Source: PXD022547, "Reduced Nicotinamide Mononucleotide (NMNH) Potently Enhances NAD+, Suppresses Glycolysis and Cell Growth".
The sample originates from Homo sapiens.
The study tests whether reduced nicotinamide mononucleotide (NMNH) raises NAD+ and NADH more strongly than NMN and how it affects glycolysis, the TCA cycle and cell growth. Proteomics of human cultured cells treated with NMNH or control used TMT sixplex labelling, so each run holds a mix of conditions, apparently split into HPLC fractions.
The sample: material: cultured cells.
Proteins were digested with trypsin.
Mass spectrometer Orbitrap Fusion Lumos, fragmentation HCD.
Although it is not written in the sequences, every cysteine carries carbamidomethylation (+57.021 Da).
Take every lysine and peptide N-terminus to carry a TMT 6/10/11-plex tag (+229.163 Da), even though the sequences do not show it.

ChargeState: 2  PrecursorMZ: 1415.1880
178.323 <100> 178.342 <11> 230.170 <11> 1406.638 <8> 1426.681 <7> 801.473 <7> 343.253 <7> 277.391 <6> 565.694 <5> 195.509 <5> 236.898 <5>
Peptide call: IASSVNWSDVDLSQFQGLMESMR
Probability correct: 60%
Alternatives: none
Precursor neutral mass: 2828.361 Da
Ions assigned: 230.170: cleaved tag | 343.253: b1 | 801.473: b6 | 1426.681: y12